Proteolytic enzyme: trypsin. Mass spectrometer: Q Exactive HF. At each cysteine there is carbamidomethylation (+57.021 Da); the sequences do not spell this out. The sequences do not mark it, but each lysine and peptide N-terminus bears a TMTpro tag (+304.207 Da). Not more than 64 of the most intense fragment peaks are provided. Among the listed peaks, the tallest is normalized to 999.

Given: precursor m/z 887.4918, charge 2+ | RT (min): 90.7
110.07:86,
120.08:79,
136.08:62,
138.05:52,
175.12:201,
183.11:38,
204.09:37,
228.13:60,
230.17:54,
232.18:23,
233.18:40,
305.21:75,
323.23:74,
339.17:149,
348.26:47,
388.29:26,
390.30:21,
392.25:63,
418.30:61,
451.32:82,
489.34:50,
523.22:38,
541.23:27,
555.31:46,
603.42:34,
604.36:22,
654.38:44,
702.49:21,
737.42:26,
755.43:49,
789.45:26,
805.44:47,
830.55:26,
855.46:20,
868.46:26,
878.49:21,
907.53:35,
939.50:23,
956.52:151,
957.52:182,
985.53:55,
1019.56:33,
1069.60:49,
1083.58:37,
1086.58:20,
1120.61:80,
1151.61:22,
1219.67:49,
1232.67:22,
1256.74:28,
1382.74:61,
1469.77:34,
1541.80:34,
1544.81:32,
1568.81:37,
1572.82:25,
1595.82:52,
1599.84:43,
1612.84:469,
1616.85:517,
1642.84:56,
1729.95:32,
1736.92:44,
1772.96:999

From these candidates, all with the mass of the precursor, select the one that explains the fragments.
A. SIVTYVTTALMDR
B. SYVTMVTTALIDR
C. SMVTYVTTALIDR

Answer: B
Series b and y, matched ions: 4 for A, 12 for B and 7 for C.

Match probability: 0.99
Matched peaks:
ion	m/z
imm Y	136.08
y1	175.12
cleaved tag	305.21
b1	392.25
b2	555.31
b3	654.38
b4-H2O	737.42
b4	755.43
y7	789.45
b5-H2O	868.46
prec-H2O++	878.49
b6	985.53
y9	1019.56
b7	1086.58
y10	1120.61
y11	1219.67
y12	1382.74